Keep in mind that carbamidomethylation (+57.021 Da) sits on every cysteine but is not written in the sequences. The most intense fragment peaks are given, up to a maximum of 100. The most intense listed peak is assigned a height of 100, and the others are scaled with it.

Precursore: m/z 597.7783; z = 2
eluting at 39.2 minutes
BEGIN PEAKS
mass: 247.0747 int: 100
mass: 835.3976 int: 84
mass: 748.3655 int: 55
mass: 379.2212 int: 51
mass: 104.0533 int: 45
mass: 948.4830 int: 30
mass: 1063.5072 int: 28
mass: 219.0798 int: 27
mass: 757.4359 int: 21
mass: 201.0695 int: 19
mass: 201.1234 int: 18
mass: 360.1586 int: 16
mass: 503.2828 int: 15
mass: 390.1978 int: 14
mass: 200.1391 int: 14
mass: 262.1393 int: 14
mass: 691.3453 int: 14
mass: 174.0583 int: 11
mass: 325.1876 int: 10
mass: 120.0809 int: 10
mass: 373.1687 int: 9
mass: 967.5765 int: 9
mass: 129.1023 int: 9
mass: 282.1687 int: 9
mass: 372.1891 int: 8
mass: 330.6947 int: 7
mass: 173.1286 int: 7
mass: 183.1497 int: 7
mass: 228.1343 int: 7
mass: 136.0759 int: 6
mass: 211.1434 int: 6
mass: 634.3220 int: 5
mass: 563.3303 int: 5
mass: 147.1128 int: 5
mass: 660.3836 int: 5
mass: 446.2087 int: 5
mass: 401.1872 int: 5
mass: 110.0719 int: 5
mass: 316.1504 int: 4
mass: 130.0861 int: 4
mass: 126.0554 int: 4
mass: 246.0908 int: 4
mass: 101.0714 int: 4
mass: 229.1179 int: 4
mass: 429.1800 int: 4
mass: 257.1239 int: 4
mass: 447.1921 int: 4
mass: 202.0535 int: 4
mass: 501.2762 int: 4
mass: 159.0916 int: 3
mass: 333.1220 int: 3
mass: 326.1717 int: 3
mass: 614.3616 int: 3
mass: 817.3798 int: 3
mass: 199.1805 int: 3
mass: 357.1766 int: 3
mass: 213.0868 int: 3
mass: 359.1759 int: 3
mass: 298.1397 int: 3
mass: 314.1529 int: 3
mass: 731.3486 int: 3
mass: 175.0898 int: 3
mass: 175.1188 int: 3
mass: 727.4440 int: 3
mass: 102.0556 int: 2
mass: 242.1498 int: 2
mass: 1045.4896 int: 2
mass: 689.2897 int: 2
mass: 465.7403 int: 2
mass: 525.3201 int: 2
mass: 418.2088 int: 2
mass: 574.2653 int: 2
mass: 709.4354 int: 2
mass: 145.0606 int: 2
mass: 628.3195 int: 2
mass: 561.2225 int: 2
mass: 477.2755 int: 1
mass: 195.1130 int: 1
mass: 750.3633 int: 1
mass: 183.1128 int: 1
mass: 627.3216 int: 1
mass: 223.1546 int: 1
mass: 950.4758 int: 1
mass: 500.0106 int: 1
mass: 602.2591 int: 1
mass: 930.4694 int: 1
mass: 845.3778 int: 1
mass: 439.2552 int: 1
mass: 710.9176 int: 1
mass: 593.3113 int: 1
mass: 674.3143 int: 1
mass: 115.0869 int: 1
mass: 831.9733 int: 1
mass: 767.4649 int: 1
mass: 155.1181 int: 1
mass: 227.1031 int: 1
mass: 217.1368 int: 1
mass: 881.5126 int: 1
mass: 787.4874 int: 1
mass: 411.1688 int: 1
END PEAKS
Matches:
1) MDLSGGMLQDK | 0.99
PTMs: none
Molecular formula: C48H83N13O18S2
Calculated mass: 1193.5420 Da
Error: +0.0 ppm
Explained intensity: 65%
Protein's organism: Homo sapiens
Observed mass: 1193.542 Da
Explained peaks: [(247.0747, "b2"), (835.3976, "y8"), (748.3655, "y7"), (104.0533, "imm M"), (948.4830, "y9"), (1063.5072, "y10"), (219.0798, "a2"), (201.1234, "int LS"), (360.1586, "b3"), (503.2828, "y4"), (390.1978, "y3"), (262.1393, "y2"), (691.3453, "y6"), (373.1687, "y3-17"), (129.1023, "y1-18"), (372.1891, "y3-18"), (173.1286, "int LS-28"), (634.3220, "y5"), (147.1128, "y1"), (316.1504, "int DLS"), (130.0861, "y1-17"), (246.0908, "int GGM"), (101.0714, "imm Q"), (229.1179, "int DL"), (429.1800, "b4-18"), (447.1921, "b4"), (333.1220, "int SGGM"), (817.3798, "y8-18"), (357.1766, "int LQD"), (359.1759, "int GGML"), (298.1397, "int DLS-18"), (242.1498, "int LQ"), (1045.4896, "y10-18"), (465.7403, "y9-18^2+"), (145.0606, "int SG"), (183.1128, "int LS-18"), (930.4694, "y9-18"), (674.3143, "y6-17")]

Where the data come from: Organism: Homo sapiens. Sample details: strain: HEK293T; medium: DMEM with 10% fetal calf serum and 2 mM glutamine; method: Q Exactive, HCD, label-free. The proteins underwent trypsin digestion. For these spectra the fragmentation method was HCD.